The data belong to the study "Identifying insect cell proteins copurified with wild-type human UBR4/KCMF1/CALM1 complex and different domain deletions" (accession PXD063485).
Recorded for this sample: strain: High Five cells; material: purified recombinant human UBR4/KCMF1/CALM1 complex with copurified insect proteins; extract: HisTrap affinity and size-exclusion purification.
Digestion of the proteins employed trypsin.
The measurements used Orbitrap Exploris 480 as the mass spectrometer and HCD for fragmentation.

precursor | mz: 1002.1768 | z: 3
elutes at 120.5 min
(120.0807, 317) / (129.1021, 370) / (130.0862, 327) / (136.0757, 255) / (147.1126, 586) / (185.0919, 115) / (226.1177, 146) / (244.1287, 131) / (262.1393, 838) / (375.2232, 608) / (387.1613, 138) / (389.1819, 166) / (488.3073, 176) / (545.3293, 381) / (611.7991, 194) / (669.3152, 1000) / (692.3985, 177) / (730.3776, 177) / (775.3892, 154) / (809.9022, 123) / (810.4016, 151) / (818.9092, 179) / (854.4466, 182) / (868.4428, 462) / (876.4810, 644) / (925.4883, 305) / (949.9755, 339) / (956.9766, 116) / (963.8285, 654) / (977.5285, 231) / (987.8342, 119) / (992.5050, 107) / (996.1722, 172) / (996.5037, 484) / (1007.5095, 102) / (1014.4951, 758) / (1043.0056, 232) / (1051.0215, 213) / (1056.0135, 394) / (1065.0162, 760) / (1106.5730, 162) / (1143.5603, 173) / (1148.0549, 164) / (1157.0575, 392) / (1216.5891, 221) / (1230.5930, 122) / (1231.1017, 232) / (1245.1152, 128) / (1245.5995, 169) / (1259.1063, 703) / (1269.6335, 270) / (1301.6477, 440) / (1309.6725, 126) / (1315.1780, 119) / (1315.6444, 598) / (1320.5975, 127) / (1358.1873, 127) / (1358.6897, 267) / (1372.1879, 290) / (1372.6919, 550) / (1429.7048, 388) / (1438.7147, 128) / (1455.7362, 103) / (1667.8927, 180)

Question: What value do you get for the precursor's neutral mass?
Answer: Neutral mass = 3 × (m/z − 1.00728) = 3003.509 Da.

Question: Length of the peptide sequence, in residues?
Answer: The peptide is 26 residues long.

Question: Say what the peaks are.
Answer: {"imm(F)": 120.0807, "y1-H2O": 129.1021, "y1-NH3": 130.0862, "imm(Y)": 136.0757, "y1": 147.1126, "int(PS)": 185.0919, "y2-H2O": 244.1287, "y2": 262.1393, "y3": 375.2232, "b3": 387.1613, "int(PSFG)": 389.1819, "y4": 488.3073, "y5": 545.3293, "b10++": 611.7991, "b11++": 669.3152, "y6": 692.3985, "b13++": 775.3892, "b14-H2O++": 809.9022, "b14-H2O++ M+1": 810.4016, "b14++": 818.9092, "b15++": 868.4428, "y8": 876.4810, "y24+++": 925.4883, "b16++": 949.9755, "y25+++": 963.8285, "y9": 977.5285, "precursor-H2O+++": 996.1722, "precursor-NH3+++": 996.5037, "b17++": 1014.4951, "b18-H2O++": 1056.0135, "b18++": 1065.0162, "y10": 1106.5730, "b20-H2O++": 1148.0549, "b20++": 1157.0575, "b21++": 1230.5930, "b21++ M+1": 1231.1017, "b22++": 1259.1063, "y11": 1269.6335, "y23++": 1309.6725, "b23++": 1315.6444, "b11-NH3": 1320.5975, "b24++": 1372.1879, "b24++ M+1": 1372.6919, "b25++": 1429.7048, "y13-NH3": 1438.7147, "y13": 1455.7362, "y15": 1667.8927}

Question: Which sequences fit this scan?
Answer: DDRYFARLGQDVLSVYETPSFGLLDK, firm, 99%